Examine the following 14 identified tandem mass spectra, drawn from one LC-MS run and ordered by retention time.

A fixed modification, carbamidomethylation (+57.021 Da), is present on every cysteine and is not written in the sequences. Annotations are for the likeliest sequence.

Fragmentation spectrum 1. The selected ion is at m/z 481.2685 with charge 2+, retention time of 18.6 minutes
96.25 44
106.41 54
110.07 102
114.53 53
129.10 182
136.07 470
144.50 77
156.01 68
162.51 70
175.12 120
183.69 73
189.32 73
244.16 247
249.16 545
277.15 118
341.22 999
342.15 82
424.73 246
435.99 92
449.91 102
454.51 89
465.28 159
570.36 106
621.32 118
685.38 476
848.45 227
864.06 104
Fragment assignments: 244.16 (y2), 341.22 (y3), 570.36 (y5), 685.38 (y6), 848.45 (y7), 424.73 (y7++), 277.15 (b2), 621.32 (b5), 129.10 (y1-H2O), 249.16 (a2), 136.07 (immonium Y)
Best candidate: LYDKTPPK
How sure: 99%
Explained intensity: 73%
Protein match: Beta-ketoacyl-acyl-carrier-protein synthase I (Fjoh_0446, A5FMT1)
Measured neutral mass: 960.522 Da

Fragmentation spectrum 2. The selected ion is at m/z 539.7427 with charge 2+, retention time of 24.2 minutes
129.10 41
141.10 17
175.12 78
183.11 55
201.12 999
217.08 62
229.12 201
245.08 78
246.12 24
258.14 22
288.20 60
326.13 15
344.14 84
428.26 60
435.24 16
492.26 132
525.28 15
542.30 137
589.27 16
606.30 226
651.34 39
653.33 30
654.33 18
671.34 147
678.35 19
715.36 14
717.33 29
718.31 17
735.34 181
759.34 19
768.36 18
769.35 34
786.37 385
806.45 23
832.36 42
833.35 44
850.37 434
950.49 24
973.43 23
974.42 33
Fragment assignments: 175.12 (y1), 288.20 (y2), 435.24 (y3), 492.26 (y4), 606.30 (y5), 735.34 (y6), 850.37 (y7), 229.12 (b2), 344.14 (b3), 428.26 (y4-CH4SO), 542.30 (y5-CH4SO), 589.27 (y5-NH3), 671.34 (y6-CH4SO), 717.33 (y6-H2O), 718.31 (y6-NH3), 786.37 (y7-CH4SO), 832.36 (y7-H2O), 833.35 (y7-NH3), 326.13 (b3-H2O), 201.12 (a2), 217.08 (internal DE-CO), 245.08 (internal DE)
Best candidate: DLDENGM[Oxidation]IR
How sure: 99%
Explained intensity: 88%
Protein match: DNA-directed RNA polymerase subunit beta (rpoB, A5FIJ3)
Measured neutral mass: 1077.471 Da

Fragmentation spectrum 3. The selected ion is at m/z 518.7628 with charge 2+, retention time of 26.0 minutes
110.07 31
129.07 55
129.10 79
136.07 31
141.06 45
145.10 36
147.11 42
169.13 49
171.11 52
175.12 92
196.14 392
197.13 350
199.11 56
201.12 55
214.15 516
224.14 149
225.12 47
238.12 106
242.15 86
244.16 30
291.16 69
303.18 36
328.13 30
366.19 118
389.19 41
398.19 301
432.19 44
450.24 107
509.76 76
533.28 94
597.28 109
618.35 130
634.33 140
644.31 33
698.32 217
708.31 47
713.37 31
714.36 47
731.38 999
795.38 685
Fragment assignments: 175.12 (y1), 303.18 (y2), 450.24 (y3), 597.28 (y4), 698.32 (y5), 795.38 (y6), 398.19 (y6++), 242.15 (b2), 533.28 (y4-CH4SO), 634.33 (y5-CH4SO), 731.38 (y6-CH4SO), 366.19 (y6-CH4SO++), 389.19 (y6-H2O++), 224.14 (b2-H2O), 225.12 (b2-NH3), 214.15 (a2), 509.76 (precursor-H2O++), 171.11 (internal PT-CO), 199.11 (internal PT)
Best candidate: QLPTM[Oxidation]FQR
How sure: 99%
Explained intensity: 69%
Protein match: Glycosyltransferase family 9 (Fjoh_1046, A5FL36)
Measured neutral mass: 1035.511 Da

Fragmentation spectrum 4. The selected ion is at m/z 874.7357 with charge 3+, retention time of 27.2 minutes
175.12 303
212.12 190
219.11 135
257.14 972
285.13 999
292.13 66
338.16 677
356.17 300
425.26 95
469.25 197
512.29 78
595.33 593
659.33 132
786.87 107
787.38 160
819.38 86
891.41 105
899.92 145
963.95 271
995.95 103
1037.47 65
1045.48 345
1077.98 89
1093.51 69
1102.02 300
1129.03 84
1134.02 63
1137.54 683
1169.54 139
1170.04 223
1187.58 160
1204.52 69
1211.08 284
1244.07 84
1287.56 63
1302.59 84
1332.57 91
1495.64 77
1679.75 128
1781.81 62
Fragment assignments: 175.12 (y1), 425.26 (y3), 512.29 (y4), 659.33 (y5), 995.95 (y18++), 1134.02 (y20++), 1169.54 (y21++), 285.13 (b2), 356.17 (b3), 469.25 (b4), 595.33 (y5-CH4SO), 1187.58 (y10-CH4SO), 1302.59 (y11-CH4SO), 963.95 (y18-CH4SO++), 1102.02 (y20-CH4SO++), 1137.54 (y21-CH4SO++), 338.16 (b3-H2O), 257.14 (a2), 219.11 (internal FA), 292.13 (internal YGA), 1170.04 (y21++ 13C)
Best candidate: HFALYGAPEGGRDYNTVDM[Oxidation]SHIR
How sure: 90%
Explained intensity: 74%
Protein match: Periplasmic beta-glucosidase (Fjoh_3521, A5FE32)
Measured neutral mass: 2621.185 Da

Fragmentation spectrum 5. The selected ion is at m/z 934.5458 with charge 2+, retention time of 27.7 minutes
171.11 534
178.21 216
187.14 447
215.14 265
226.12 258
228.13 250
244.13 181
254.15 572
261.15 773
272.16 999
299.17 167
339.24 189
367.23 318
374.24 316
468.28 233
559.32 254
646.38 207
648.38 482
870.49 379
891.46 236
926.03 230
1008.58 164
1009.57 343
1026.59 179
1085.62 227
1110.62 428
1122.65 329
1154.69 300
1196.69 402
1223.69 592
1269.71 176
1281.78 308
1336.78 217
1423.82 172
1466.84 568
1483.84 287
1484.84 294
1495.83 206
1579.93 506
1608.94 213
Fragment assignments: 261.15 (y2), 374.24 (y3), 559.32 (y5), 1154.69 (y10), 1269.71 (y11), 1483.84 (y13), 171.11 (b2), 272.16 (b3), 870.49 (b8), 1196.69 (b11), 1423.82 (b13), 244.13 (y2-NH3), 254.15 (b3-H2O), 367.23 (b4-H2O), 468.28 (b5-H2O), 646.38 (b12-H2O++), 926.03 (precursor-NH3++), 187.14 (internal TI-CO), 215.14 (internal TI), 228.13 (internal LN), 299.17 (internal LNA), 1484.84 (y13 13C)
Best candidate: VATITIDRPTKLNALNK
How sure: 99%
Explained intensity: 58%
Protein match: Enoyl-CoA hydratase/isomerase (Fjoh_0936, A5FLF7)
Measured neutral mass: 1867.077 Da

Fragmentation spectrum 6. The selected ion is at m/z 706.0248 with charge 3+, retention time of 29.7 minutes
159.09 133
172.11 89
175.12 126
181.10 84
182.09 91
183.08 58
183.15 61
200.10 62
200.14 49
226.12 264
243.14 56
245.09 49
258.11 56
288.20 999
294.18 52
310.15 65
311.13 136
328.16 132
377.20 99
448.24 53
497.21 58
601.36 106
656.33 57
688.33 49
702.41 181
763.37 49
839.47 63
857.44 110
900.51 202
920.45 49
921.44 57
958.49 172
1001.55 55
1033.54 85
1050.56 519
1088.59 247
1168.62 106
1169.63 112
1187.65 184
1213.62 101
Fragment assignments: 175.12 (y1), 288.20 (y2), 601.36 (y5), 702.41 (y6), 839.47 (y7), 1050.56 (y9), 1213.62 (y10), 200.10 (b2), 328.16 (b3), 1033.54 (y9-NH3), 182.09 (b2-H2O), 183.08 (b2-NH3), 310.15 (b3-H2O), 311.13 (b3-NH3), 497.21 (b4-NH3), 172.11 (a2), 243.14 (internal NK), 159.09 (immonium W)
Best candidate: QAQWFNKYPNHTVVDLR
How sure: 99%
Explained intensity: 58%
Protein match: Hydroxymethylbilane synthase (Fjoh_0944, A5FLE5)
Measured neutral mass: 2115.053 Da

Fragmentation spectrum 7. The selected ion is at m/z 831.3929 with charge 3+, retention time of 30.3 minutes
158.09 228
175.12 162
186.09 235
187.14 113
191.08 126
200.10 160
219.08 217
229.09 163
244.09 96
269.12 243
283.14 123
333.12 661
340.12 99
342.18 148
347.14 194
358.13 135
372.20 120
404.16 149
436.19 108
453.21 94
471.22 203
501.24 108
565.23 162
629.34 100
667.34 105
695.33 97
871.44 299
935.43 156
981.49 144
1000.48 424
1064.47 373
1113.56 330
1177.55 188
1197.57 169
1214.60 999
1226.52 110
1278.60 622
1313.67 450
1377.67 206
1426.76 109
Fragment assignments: 175.12 (y1), 436.19 (y3), 565.23 (y4), 935.43 (y7), 1064.47 (y8), 1177.55 (y9), 1278.60 (y10), 1377.67 (y11), 186.09 (b2), 333.12 (b3), 404.16 (b4), 372.20 (y3-CH4SO), 501.24 (y4-CH4SO), 629.34 (y5-CH4SO), 871.44 (y7-CH4SO), 1000.48 (y8-CH4SO), 1113.56 (y9-CH4SO), 1214.60 (y10-CH4SO), 1313.67 (y11-CH4SO), 1426.76 (y12-CH4SO), 269.12 (b3-CH4SO), 158.09 (a2), 191.08 (internal AM[Oxidation]-CO), 200.10 (internal AQ), 219.08 (internal AM[Oxidation]), 229.09 (internal NN), 244.09 (internal EN), 340.12 (internal ENN-H2O), 342.18 (internal NNL), 347.14 (internal M[Oxidation]AQ), 358.13 (internal ENN), 471.22 (internal IENN)
Best candidate: NAM[Oxidation]AQIENNLVTIENQKENM[Oxidation]R
How sure: 99%
Explained intensity: 89%
Protein match: Outer membrane efflux protein (Fjoh_1266, A5FKH5)
Measured neutral mass: 2491.157 Da

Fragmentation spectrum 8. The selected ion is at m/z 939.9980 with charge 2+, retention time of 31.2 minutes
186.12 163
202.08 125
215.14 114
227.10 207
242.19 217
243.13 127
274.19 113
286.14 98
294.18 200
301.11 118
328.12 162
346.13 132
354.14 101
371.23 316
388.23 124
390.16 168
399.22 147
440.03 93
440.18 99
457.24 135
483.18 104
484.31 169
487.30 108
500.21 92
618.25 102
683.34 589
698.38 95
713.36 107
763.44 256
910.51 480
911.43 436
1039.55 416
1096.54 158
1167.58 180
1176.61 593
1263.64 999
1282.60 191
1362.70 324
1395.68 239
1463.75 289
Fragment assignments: 294.18 (y2), 457.24 (y3), 683.34 (y5), 911.43 (y7), 1096.54 (y9), 1167.58 (y10), 1282.60 (y11), 1395.68 (y12), 242.19 (b2), 371.23 (b3), 484.31 (b4), 390.16 (internal PEY)
Best candidate: IKELLDAGKPMPEYFK
How sure: 99%
Explained intensity: 34%
Protein match: Fumarate hydratase class I (Fjoh_0881, A5FLK6)
Measured neutral mass: 1877.981 Da

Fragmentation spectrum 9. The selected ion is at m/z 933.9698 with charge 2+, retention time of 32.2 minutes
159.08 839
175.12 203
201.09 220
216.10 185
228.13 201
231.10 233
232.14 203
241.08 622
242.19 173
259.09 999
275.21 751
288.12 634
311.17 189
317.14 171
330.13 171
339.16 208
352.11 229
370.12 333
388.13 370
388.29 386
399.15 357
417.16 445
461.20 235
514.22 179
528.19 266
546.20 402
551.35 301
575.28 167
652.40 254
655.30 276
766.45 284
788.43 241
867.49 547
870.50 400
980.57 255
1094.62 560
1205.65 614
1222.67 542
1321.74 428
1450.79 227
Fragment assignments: 275.21 (y2), 388.29 (y3), 551.35 (y4), 652.40 (y5), 766.45 (y6), 867.49 (y7), 980.57 (y8), 1094.62 (y9), 1222.67 (y10), 1321.74 (y11), 1450.79 (y12), 159.08 (b2), 288.12 (b3), 417.16 (b4), 546.20 (b5), 1205.65 (y10-NH3), 399.15 (b4-H2O), 528.19 (b5-H2O), 201.09 (internal AE), 216.10 (internal TN), 228.13 (internal VQ), 231.10 (internal EE-CO), 241.08 (internal EE-H2O), 242.19 (internal IK), 259.09 (internal EE), 317.14 (internal TNT), 330.13 (internal AEE), 370.12 (internal EEE-H2O), 388.13 (internal EEE)
Best candidate: SAEEEVQNLTNTYIKK
How sure: 99%
Explained intensity: 82%
Protein match: Ribosome-recycling factor (frr, A5FMF6)
Measured neutral mass: 1865.925 Da

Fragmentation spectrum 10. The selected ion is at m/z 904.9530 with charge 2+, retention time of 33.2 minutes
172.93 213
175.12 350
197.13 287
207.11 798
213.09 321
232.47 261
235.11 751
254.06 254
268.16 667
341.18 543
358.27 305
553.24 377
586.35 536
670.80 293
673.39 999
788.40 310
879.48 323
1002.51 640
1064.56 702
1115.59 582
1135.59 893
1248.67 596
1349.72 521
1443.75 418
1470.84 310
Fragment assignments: 586.35 (y5), 673.39 (y6), 788.40 (y7), 1002.51 (y9), 1115.59 (y10), 1443.75 (y14), 235.11 (b2), 207.11 (a2), 213.09 (internal PD), 341.18 (internal PDK)
Best candidate: YAMGSALLDVDSPDKVK
How sure: 90%
Explained intensity: 48%
Protein match: Glycosidase (Fjoh_2034, A5FI99)
Measured neutral mass: 1807.891 Da

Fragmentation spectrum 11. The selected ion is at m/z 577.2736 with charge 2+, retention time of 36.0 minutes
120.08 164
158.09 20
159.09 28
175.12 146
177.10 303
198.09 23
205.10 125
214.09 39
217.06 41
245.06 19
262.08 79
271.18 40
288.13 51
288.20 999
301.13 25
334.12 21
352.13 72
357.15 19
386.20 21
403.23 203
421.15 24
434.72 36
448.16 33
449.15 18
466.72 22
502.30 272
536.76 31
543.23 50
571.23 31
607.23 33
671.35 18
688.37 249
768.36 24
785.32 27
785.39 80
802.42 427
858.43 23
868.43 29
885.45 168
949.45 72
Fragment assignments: 175.12 (y1), 288.20 (y2), 403.23 (y3), 502.30 (y4), 688.37 (y5), 802.42 (y6), 949.45 (y7), 205.10 (b2), 352.13 (b3), 158.09 (y1-NH3), 271.18 (y2-NH3), 386.20 (y3-NH3), 671.35 (y5-NH3), 785.39 (y6-NH3), 885.45 (y7-CH4SO), 466.72 (y7-NH3++), 288.13 (b3-CH4SO), 334.12 (b3-H2O), 448.16 (b4-H2O), 449.15 (b4-NH3), 177.10 (a2), 262.08 (internal M[Oxidation]N), 301.13 (internal NW), 120.08 (immonium F), 159.09 (immonium W)
Best candidate: GFM[Oxidation]NWVDLR
How sure: 99%
Explained intensity: 89%
Protein match: Aspartate--tRNA ligase (aspS, A5FKJ2)
Measured neutral mass: 1152.533 Da

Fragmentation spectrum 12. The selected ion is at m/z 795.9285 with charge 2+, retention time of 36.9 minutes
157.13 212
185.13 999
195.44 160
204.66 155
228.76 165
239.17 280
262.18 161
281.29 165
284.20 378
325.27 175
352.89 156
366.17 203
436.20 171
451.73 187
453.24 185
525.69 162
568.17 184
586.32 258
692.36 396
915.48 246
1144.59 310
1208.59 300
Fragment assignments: 692.36 (y6), 1208.59 (y12), 185.13 (b2), 284.20 (b3), 157.13 (a2)
Best candidate: IAVVGATGMVGEVM[Oxidation]LK
How sure: 90%
Explained intensity: 41%
Protein match: Aspartate-semialdehyde dehydrogenase (asd, A5FKA9)
Measured neutral mass: 1589.842 Da

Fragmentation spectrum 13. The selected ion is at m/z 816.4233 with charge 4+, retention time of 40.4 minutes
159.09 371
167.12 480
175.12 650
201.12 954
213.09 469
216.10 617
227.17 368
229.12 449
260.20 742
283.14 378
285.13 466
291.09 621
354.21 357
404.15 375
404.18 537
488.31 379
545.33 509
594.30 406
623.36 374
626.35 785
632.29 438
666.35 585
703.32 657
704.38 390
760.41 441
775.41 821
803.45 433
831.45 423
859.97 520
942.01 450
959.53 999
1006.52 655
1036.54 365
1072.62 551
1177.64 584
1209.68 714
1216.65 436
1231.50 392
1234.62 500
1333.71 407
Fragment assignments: 260.20 (y2), 488.31 (y4), 704.38 (y6), 775.41 (y7), 959.53 (y9), 1072.62 (y10), 1209.68 (y11), 831.45 (y16++), 859.97 (y17++), 1006.52 (b8), 1234.62 (b10)
Best candidate: KKSQIEEYLDFYGGPGIQHIAIATDDIIK
How sure: 90%
Explained intensity: 32%
Protein match: 4-hydroxyphenylpyruvate dioxygenase (Fjoh_0729, A5FM06)
Measured neutral mass: 3261.664 Da

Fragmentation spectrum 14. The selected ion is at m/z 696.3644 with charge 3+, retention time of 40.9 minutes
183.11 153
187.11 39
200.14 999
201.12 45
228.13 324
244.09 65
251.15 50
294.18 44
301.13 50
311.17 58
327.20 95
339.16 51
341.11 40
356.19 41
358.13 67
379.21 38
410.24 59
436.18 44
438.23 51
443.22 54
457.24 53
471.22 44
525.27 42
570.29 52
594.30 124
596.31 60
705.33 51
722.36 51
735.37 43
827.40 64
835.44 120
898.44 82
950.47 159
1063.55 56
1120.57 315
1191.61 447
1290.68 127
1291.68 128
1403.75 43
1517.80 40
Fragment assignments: 294.18 (y2), 457.24 (y3), 594.30 (y4), 722.36 (y5), 835.44 (y6), 950.47 (y7), 1063.55 (y8), 1120.57 (y9), 1191.61 (y10), 596.31 (y10++), 1290.68 (y11), 1403.75 (y12), 1517.80 (y14), 228.13 (b2), 327.20 (b3), 570.29 (b5), 705.33 (y5-NH3), 200.14 (a2), 244.09 (internal DQ), 301.13 (internal HY), 356.19 (internal QGGL), 358.13 (internal DQGG), 379.21 (internal IQH), 1291.68 (y11 13C)
Best candidate: NIVDQGGLVAGIDIQHYFK
How sure: 99%
Explained intensity: 79%
Protein match: Virulence factor family protein (Fjoh_3189, A5FF16)
Measured neutral mass: 2086.071 Da

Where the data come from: Sample source (organism): Flavobacterium johnsoniae UW101. Conditions of this sample: strain: UW101; material: soluble fraction; extract: SDS-PAGE gel bands, trypsin digest. Protein digestion was performed with trypsin. Instrument for these spectra: Orbitrap Fusion Lumos.